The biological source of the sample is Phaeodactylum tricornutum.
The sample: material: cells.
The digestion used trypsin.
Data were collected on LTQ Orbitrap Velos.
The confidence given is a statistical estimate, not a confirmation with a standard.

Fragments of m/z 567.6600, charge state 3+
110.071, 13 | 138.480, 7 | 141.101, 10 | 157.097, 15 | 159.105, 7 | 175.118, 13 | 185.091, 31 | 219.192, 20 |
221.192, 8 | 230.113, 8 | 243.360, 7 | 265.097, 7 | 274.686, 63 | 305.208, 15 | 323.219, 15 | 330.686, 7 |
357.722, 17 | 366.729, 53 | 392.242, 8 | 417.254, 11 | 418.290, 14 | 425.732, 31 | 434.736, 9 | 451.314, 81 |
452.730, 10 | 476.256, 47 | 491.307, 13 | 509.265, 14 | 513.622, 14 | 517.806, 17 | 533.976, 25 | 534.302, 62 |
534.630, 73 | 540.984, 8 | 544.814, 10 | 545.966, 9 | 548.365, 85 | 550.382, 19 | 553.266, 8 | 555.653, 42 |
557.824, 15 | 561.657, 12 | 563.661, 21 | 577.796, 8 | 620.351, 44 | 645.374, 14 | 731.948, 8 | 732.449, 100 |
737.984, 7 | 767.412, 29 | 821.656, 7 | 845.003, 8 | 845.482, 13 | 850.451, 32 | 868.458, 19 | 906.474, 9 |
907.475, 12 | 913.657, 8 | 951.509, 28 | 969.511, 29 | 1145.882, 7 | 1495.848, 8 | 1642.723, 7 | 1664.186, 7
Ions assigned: y1 +K[iTRAQ8plex] (451.314), y2 +P (548.365), y2++ (274.686), y4 +PS (732.449), y4++ (366.729), y5++ +T (417.254), b1 +[iTRAQ8plex]-S (392.242), b2 +V (491.307), b3 +E (620.351), b4 +F (767.412), b5 +T (868.458), b6 +T (969.511), y4-H2O++ (357.722), b5-H2O (850.451), b6-H2O (951.509), prec-H2O+++ (561.657), internal PS-CO (157.097), internal PS (185.091), tag ion (305.208)
Call: [iTRAQ8plex]-SVEFTTPSPK[iTRAQ8plex]
Chance of being right: 0.99
Chemical formula: C63[13C]14H125N17[15N]2O23
Theoretical neutral mass: 1699.9606 Da
Precursor error: -1.4 ppm
Explained intensity: 50%
Cleavages seen: 8 of 9
From protein: Uncharacterized protein (PTTT1_LOCUS40132, A0A8J9SDP1)
Location: 51-60